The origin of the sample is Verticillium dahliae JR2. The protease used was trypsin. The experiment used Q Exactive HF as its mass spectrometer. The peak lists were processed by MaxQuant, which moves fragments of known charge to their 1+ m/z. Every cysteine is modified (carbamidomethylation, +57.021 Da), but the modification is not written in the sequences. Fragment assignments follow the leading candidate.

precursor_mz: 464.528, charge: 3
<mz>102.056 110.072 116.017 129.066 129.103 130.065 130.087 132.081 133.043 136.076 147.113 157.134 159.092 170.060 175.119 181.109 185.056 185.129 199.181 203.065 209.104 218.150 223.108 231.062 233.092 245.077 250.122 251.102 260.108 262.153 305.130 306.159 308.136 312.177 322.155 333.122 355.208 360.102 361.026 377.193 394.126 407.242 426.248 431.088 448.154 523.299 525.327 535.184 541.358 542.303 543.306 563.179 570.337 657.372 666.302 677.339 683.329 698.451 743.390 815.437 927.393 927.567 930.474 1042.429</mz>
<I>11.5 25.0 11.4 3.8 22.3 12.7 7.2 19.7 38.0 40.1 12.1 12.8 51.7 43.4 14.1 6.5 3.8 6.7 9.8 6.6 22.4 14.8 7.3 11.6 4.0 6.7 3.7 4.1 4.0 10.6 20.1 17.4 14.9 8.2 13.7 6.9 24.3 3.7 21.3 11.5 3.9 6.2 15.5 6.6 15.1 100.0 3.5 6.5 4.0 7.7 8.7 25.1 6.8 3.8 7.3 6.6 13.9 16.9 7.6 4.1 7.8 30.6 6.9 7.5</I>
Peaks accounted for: y1 +K at 147.113, y2 +A at 218.150, y3 +H at 355.208, y4 +A at 426.248, y5 +P at 523.299, y5++ at 262.153, y6 +C at 683.329, y8 +DE at 927.393, y9 +D at 1042.429, y1-H2O at 129.103, y1-NH3 at 130.087, y6-NH3 at 666.302, a2 at 322.155, int. PAH at 306.159, int. DDE at 360.102, int. PAHA at 377.193, int. YDD at 394.126, E immonium at 102.056, H immonium at 110.072, C(cam) immonium at 133.043, Y immonium at 136.076, W immonium at 159.092
Best hit: WYDDECPAHAK
Conf.: near certain
Monoisotopic mass: 1390.5612 Da
Intensity explained: 50%
Bonds covered: 8 of 10
Source protein: Stress-response A/B barrel domain-containing protein (BJF96_g3860, A0A2J8EEQ1)
Protein's organism: Verticillium dahliae
Observed mass: 1390.562 Da
Order taken from the database: W1-Y2, D4-E5